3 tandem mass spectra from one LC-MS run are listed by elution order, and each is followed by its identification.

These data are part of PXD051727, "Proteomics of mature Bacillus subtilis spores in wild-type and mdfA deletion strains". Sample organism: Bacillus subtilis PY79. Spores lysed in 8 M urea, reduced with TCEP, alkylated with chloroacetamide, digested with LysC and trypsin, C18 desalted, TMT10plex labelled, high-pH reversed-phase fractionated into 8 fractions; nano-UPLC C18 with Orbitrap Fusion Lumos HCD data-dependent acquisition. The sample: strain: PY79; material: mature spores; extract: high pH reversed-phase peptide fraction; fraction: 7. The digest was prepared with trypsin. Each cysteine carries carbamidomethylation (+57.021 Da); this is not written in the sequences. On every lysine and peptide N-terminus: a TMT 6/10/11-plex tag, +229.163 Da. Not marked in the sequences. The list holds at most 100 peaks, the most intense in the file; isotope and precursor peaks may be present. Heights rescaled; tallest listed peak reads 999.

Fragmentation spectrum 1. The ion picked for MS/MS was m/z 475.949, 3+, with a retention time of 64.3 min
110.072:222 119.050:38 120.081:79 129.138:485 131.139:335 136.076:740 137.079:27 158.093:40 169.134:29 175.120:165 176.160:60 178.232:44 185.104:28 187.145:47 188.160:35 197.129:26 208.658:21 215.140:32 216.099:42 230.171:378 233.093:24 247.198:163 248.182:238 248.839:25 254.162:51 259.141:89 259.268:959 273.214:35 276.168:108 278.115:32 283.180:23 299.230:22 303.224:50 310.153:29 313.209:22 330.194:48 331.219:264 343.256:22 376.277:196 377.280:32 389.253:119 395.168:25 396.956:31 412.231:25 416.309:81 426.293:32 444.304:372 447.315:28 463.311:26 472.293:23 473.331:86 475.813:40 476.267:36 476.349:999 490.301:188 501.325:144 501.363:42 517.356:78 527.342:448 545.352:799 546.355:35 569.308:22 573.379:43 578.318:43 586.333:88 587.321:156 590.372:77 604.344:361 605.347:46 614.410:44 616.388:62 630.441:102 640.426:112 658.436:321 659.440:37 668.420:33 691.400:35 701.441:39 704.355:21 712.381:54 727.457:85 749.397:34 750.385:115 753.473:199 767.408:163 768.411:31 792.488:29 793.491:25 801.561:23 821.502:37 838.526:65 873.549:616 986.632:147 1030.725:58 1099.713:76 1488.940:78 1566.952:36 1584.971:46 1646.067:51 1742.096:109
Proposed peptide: TITLYNTLTR isolated at M+1 [firm]
What each peak is: 545.352 b_3, 136.076 immonium Y, 129.138 reporter, 527.342 b_3-18, 230.171 intact tag, 444.304 b_2, 604.344 y_5, 131.139 reporter, 658.436 b_4, 331.219 b_1, 490.301 y_4, 175.120 y_1, 767.408 y_6, 587.321 y_5-17, 389.253 y_3, 750.385 y_6-17, 640.426 b_4-18, 276.168 y_2, 630.441 a_4, 259.141 y_2-17, 586.333 y_5-18, 416.309 a_2, 517.356 a_3, 303.224 a_1, 187.145 int IT-28, 605.347 y_5+i, 216.099 int NT, 158.093 y_1-17, 821.502 b_5, 659.440 b_4+i, 546.355 b_3+i, 749.397 y_6-18, 278.115 int YN, 426.293 b_2-18, 215.140 int IT, 768.411 y_6+i, 137.079 immonium Y+i, 197.129 int IT-18, 472.293 y_4-18

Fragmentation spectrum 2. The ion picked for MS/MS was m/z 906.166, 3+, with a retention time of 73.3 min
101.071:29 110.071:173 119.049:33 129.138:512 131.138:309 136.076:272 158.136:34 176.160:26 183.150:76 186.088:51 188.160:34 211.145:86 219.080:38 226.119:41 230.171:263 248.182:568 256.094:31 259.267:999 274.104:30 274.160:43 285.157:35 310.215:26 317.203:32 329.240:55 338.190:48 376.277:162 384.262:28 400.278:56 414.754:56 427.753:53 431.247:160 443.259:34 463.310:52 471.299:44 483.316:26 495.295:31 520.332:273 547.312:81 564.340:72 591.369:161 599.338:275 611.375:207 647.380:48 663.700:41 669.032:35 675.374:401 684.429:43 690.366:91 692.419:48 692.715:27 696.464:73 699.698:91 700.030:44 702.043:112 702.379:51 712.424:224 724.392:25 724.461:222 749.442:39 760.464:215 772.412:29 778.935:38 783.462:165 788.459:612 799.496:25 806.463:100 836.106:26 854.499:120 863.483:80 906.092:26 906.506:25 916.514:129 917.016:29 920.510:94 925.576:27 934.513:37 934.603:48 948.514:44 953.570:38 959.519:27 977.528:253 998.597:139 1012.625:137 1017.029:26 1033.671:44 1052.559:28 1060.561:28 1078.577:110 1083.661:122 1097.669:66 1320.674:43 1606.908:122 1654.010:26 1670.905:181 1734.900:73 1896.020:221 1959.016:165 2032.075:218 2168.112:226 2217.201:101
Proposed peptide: VAM(+15.99)QIPLVGQLGGQTGGGGGTAGSK isolated at M+1 [firm]
What each peak is: 788.459 b_5, 129.138 reporter, 675.374 b_4, 131.138 reporter, 520.332 y_3, 230.171 intact tag, 977.528 y_10, 724.461 b_5-64, 760.464 a_5, 611.375 b_4-64, 376.277 y_1, 591.369 y_4, 998.597 b_7, 1078.577 y_11, 806.463 y_7, 920.510 y_9, 547.312 b_3, 863.483 y_8, 1097.669 b_8, 400.278 b_2, 329.240 b_1, 463.310 y_2, 934.603 b_7-64, 692.419 y_5, 647.380 a_4, 1033.671 b_8-64, 1320.674 y_14, 749.442 y_6, 285.157 int VGQ, 495.295 int PLVGQ, 772.412 y_16-18^2, 101.071 immonium Q, 1060.561 y_11-18, 959.519 y_10-18, 310.215 int PLV, 483.316 b_3-64

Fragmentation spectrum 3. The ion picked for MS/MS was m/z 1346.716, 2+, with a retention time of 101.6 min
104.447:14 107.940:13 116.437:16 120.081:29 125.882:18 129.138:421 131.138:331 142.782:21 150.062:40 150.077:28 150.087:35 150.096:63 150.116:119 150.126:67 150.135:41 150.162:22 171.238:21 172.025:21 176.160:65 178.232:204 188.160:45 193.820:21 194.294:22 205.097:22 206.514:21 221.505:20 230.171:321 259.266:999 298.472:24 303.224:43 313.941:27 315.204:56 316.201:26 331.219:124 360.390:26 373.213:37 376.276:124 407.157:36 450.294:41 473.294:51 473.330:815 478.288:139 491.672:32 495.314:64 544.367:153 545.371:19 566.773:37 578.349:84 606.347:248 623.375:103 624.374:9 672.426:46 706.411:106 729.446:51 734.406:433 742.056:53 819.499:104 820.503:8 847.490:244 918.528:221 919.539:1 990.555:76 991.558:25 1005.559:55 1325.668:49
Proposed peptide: TFQQLASGFDTIYGGFGQAPK isolated at M+1 [firm]
What each peak is: 473.330 y_2, 734.406 b_4, 129.138 reporter, 131.138 reporter, 230.171 intact tag, 606.347 b_3, 847.490 b_5, 918.528 b_6, 544.367 y_3, 478.288 b_2, 376.276 y_1, 331.219 b_1, 706.411 a_4, 819.499 a_5, 578.349 a_3, 990.555 y_8, 1005.559 b_7, 729.446 y_5, 672.426 y_4, 303.224 a_1, 450.294 a_2, 407.157 int SGFD, 120.081 immonium F, 991.558 y_8+i, 205.097 int GF, 545.371 y_3+i, 820.503 a_5+i, 919.539 b_6+i